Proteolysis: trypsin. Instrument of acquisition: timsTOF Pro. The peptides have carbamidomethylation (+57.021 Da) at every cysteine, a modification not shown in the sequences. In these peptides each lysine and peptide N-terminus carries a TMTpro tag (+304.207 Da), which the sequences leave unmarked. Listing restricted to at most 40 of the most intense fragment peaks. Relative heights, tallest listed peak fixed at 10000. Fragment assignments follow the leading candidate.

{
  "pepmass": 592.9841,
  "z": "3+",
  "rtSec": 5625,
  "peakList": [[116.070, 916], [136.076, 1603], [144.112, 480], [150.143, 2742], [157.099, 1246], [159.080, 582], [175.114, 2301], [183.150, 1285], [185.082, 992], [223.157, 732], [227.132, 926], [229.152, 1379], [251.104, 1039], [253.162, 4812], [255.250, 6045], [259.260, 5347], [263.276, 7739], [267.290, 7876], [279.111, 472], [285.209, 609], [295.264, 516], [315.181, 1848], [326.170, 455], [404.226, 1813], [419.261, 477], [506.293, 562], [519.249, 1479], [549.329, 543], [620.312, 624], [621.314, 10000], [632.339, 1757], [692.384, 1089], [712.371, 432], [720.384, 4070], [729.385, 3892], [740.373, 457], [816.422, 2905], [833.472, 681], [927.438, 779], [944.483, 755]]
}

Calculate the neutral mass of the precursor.
1775.930 Da = 3 × (m/z − 1.00728).

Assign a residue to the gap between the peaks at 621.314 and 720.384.
Spacing 99.070 -> valine (V), residue mass 99.068.

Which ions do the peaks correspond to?
y4 = 404.226, y5 +D = 519.249, y6 +L = 632.339, y7 +P = 729.385, y8 +S = 816.422, y9 +Q = 944.483, b1 +N = 419.261, b2 +S = 506.293, b3 +D = 621.314, b4 +V = 720.384, b5 +L = 833.472, y7-NH3 = 712.371, y9-NH3 = 927.438, PLD internal = 326.170

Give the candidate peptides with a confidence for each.
NSDVLQSPLDSAAR
Estimated confidence: near certain, 99%

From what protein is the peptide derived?
Procollagen galactosyltransferase 1 (H671_1g2646, A0A061IMD6), residues 1083 to 1096 (not unique: other genes encoding it, 3).

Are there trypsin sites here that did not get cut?
There are none.

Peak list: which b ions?
b1, b2, b3, b4 and b5.

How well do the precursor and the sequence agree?
The calculated m/z comes out at 592.9852, for an error of -1.9 ppm.